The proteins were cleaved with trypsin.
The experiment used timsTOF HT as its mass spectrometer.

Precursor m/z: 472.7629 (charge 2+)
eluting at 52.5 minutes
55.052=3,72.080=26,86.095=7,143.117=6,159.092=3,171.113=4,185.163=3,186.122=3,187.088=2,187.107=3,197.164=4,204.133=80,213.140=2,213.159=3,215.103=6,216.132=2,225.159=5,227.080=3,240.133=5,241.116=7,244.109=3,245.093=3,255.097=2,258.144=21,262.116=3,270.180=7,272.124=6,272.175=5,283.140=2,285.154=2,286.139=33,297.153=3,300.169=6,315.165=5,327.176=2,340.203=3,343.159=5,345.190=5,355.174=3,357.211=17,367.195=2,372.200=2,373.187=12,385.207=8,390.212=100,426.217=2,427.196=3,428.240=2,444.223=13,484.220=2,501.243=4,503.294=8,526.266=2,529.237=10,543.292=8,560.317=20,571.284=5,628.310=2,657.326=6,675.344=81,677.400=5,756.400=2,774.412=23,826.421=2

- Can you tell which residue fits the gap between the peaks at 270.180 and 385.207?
  Here the gap is 115.027, a match for asparagine (N) with deamidation with its residue mass of 115.027.

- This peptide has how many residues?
  It contains 9 residues.

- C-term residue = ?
  Lysine (K)

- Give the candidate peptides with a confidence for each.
  1) GLVN(deam)GLWGK (99%)

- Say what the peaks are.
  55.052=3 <?>,72.080=26 <immonium V>,86.095=7 <immonium L/I>,143.117=6 <a2>,159.092=3 <immonium W>,171.113=4 <b2>,185.163=3 <internal-LV-28>,186.122=3 <y2-18>,187.088=2 <?>,187.107=3 <y2-17>,197.164=4 <?>,204.133=80 <y2>,213.140=2 <?>,213.159=3 <internal-LV>,215.103=6 <internal-VN(deam)>,216.132=2 <?>,225.159=5 <?>,227.080=3 <?>,240.133=5 <?>,241.116=7 <?>,244.109=3 <internal-WG>,245.093=3 <?>,255.097=2 <?>,258.144=21 <?>,262.116=3 <?>,270.180=7 <b3>,272.124=6 <internal-VN(deam)G>,272.175=5 <internal-LW-28>,283.140=2 <?>,285.154=2 <?>,286.139=33 <internal-N(deam)GL>,297.153=3 <?>,300.169=6 <internal-LW>,315.165=5 <?>,327.176=2 <?>,340.203=3 <?>,343.159=5 <?>,345.190=5 <?>,355.174=3 <?>,357.211=17 <a4>,367.195=2 <b4-18>,372.200=2 <y3-18>,373.187=12 <y3-17>,385.207=8 <b4>,390.212=100 <y3>,426.217=2 <?>,427.196=3 <?>,428.240=2 <?>,444.223=13 <?>,484.220=2 <?>,501.243=4 <?>,503.294=8 <y4>,526.266=2 <?>,529.237=10 <?>,543.292=8 <y5-17>,560.317=20 <y5>,571.284=5 <?>,628.310=2 <?>,657.326=6 <?>,675.344=81 <y6>,677.400=5 <?>,756.400=2 <?>,774.412=23 <y7>,826.421=2 <?>

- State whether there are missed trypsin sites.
  No.

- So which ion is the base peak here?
  It is y3 at m/z 390.212: the last 3 residues (WGK), charge 1+.

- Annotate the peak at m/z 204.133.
  m/z 204.133 is identified as y2, representing the last 2 residues (GK), charge 1+.

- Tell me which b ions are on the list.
  b2, b3 and b4.